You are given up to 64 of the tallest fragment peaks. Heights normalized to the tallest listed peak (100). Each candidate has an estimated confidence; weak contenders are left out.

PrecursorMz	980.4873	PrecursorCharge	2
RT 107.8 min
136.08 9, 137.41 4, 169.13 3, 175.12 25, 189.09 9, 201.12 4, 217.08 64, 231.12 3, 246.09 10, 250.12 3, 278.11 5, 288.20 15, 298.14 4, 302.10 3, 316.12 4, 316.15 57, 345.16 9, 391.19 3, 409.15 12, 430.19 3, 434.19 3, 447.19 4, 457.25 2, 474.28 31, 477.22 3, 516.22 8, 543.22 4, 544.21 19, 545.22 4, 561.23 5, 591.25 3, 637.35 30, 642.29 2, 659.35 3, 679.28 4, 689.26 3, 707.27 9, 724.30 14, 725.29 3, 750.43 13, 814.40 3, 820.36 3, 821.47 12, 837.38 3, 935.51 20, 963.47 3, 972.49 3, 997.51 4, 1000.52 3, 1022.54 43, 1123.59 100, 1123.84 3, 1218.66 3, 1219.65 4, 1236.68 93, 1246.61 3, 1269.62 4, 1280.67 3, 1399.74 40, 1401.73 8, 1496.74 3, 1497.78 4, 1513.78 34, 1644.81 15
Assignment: SEVMNYLTSNALYWLR
How sure: very high, 99%
Molecular formula: C89H134N22O26S
Precursor mass error: +2.0 ppm
Explained intensity: 89%
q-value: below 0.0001
Protein's organism: Paracoccus denitrificans
Observed mass: 1958.960 Da
Ions assigned:
136.08	imm(Y)
175.12	y1
189.09	a2
217.08	b2
231.12	int VM
246.09	int MN
250.12	int NY-CO
278.11	int NY
288.20	y2
298.14	b3-H2O
316.15	b3
345.16	int VMN
409.15	int MNY
447.19	b4
457.25	y3-NH3
474.28	y3
543.22	b5-H2O
544.21	b5-NH3
561.23	b5
637.35	y4
707.27	b6-NH3
724.30	b6
750.43	y5
814.40	y13-NH3++
820.36	b7-NH3
821.47	y6
837.38	b7
935.51	y7
1022.54	y8
1123.59	y9
1218.66	y10-H2O
1219.65	y10-NH3
1236.68	y10
1399.74	y11
1496.74	y12-NH3
1513.78	y12
1644.81	y13

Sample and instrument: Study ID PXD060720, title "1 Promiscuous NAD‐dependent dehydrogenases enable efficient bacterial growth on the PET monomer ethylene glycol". Species sampled: Paracoccus denitrificans SD1. Experimental condition: material: cells. The protease used was trypsin. Fragmentation by HCD; spectra measured on Orbitrap Exploris 480.